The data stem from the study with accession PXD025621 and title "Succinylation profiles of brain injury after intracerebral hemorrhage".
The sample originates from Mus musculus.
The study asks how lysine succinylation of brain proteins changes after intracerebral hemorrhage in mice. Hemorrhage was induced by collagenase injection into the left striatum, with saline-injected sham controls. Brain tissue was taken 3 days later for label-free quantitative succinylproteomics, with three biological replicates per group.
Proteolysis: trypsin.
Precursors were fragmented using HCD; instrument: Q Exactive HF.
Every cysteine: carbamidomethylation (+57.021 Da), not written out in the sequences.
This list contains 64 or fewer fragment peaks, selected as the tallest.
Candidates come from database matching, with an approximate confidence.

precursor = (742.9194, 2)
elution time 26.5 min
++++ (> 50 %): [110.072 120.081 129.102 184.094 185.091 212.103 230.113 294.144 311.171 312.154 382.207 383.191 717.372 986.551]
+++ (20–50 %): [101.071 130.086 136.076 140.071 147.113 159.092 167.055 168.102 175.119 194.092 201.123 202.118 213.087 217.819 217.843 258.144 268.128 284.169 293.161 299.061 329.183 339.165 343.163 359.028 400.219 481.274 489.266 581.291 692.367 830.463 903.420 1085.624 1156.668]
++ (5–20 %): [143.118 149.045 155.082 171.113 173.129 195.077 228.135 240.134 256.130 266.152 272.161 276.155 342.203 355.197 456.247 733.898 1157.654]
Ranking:
  QTVAVGVIK[+100.0160]NVEK [99%]
Mods: succinylation on K9 | Calculated mass: 1483.8246 Da | Precursor error: -0.2 ppm | Explained intensity: 54% | Observed mass: 1483.824 Da | Stretches of unproven order: Q1-T2, G6-V7, N10-V11
Ion assignments: 986.551 (y8), 212.103 (b2-H2O), 383.191 (b4-NH3), 311.171 (b3-H2O), 230.113 (b2), 312.154 (b3-NH3), 129.102 (y1-H2O), 382.207 (b4-H2O), 717.372 (y5), 147.113 (y1), 489.266 (y4), 101.071 (a1), 201.123 (internal TV), 830.463 (y6), 329.183 (b3), 1085.624 (y9), 400.219 (b4), 202.118 (a2), 130.086 (y1-NH3), 343.163 (internal K[+100.0160]N), 213.087 (b2-NH3), 481.274 (b5-H2O), 258.144 (y2-H2O), 143.118 (internal VA-CO), 171.113 (internal VA), 228.135 (internal AVG), 342.203 (internal IK[+100.0160]), 272.161 (internal TVA), 173.129 (internal TV-CO), 456.247 (internal IK[+100.0160]N), 276.155 (y2)